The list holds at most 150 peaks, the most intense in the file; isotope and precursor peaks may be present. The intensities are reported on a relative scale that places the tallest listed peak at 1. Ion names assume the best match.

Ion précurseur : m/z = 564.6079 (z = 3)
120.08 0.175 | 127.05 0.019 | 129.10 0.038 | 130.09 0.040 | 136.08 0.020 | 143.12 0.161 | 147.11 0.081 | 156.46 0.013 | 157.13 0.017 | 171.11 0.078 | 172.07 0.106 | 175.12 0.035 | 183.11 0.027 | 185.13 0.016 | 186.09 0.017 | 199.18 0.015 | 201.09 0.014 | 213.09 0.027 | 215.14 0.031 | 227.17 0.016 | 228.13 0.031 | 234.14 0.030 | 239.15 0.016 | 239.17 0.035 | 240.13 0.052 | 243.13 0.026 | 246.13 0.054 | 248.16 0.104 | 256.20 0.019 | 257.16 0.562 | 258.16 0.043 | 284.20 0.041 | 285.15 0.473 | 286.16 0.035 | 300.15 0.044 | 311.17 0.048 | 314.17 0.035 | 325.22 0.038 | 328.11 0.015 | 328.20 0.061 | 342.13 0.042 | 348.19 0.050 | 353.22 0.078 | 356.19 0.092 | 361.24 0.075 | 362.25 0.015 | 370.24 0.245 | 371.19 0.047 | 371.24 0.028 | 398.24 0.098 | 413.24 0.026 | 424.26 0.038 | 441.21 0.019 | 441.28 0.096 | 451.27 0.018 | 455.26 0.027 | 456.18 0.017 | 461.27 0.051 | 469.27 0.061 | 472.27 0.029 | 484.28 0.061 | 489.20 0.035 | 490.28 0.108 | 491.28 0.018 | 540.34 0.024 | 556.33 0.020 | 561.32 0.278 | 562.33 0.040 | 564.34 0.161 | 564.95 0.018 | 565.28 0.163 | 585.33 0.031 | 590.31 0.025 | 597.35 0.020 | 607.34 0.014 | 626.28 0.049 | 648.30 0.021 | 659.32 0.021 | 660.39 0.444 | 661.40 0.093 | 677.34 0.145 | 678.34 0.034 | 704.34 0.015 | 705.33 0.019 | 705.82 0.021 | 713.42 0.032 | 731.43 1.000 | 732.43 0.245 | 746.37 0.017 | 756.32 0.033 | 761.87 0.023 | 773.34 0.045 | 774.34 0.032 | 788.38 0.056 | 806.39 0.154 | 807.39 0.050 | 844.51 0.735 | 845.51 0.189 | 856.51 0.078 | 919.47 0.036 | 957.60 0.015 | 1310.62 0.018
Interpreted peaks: 147.11 [y1 +K], 234.14 [y2 +S], 348.19 [y3 +N], 461.27 [y4 +L], 590.31 [y5 +E], 677.34 [y6 +S], 806.39 [y7 +E], 919.47 [y8 +L], 1310.62 [y11 +DEF], 704.34 [y12²⁺ +P], 171.11 [b2 +VA], 285.15 [b3 +N], 626.28 [b6 +PDE], 773.34 [b7 +F], 129.10 [y1-H2O], 130.09 [y1-NH3], 788.38 [y7-H2O], 756.32 [b7-NH3], 143.12 [a2], 257.16 [a3], 342.13 [int PDE], 489.20 [int PDEF], 120.08 [imm. F], 258.16 [a3 isotope], 286.16 [b3 isotope], 774.34 [b7 isotope], 807.39 [y7 isotope]
Potential peptides:
  VANPDEFLESELNSK [firm, 99%]
PTMs: none
Theoretical neutral mass: 1690.8050 Da
Error: -1.8 ppm
Explained intensity: 30%
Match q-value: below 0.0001
Residues the ladder does not order: V1-A2, D5-E6

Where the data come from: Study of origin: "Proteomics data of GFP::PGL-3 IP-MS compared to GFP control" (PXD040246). Origin (species): Caenorhabditis elegans. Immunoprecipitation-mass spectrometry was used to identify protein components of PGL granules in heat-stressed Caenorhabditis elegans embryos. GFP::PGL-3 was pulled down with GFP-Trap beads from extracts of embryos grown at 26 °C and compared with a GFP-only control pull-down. The sample: material: embryos; treatment: heat stress (26 °C); extract: GFP-Trap immunoprecipitation. Cleavage enzyme: trypsin. The mass spectrometer used was Orbitrap Exploris 480, with HCD as the fragmentation method.